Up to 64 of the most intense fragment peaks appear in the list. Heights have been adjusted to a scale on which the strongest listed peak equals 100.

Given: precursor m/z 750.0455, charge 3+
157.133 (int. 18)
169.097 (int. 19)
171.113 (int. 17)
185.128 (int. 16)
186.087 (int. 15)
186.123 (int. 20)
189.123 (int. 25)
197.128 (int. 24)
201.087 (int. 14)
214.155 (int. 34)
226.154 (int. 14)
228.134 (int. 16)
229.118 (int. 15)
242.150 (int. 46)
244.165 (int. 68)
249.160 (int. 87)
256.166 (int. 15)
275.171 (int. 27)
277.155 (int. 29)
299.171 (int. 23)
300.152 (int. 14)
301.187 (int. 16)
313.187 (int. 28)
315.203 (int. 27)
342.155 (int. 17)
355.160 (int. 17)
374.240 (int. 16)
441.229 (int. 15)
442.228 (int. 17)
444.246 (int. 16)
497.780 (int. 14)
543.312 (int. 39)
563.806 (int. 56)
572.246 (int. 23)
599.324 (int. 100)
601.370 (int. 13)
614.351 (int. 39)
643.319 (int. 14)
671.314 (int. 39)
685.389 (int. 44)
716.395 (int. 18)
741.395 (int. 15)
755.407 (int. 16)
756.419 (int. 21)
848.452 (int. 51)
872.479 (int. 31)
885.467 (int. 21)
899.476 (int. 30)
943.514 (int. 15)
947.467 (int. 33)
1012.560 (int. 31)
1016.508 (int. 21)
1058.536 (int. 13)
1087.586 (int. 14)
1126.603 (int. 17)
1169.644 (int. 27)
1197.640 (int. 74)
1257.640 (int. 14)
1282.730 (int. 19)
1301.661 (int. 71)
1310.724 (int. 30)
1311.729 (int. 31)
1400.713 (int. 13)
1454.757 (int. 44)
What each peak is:
| m/z | ion |
|---|---|
| 244.165 | y2 +PK |
| 315.203 | y3 +A |
| 444.246 | y4 +E |
| 543.312 | y5 +V |
| 614.351 | y6 +A |
| 685.389 | y7 +A |
| 848.452 | y8 +Y |
| 277.155 | b2 +LY |
| 947.467 | b8 |
| 226.154 | y2-H2O |
| 249.160 | a2 |
| 242.150 | int AAV |
| 342.155 | int GFH |
| 355.160 | int PAGE |
Candidate sequences:
1. LYTEGFHVPAGEVYAAVEAPK (0.90)
Chemical formula: C105H154N24O31
Monoisotopic mass: 2247.1212 Da
Bond coverage: 9 of 20
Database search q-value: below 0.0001
Species: Ruegeria pomeroyi

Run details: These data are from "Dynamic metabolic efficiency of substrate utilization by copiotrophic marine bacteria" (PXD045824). The study's record names Alteromonas macleodii and Ruegeria pomeroyi DSS-3. Sample conditions: strain: DSS-3; material: cells; medium: glucose + acetate. The proteins were cleaved with trypsin. Instrument for these spectra: Orbitrap Fusion.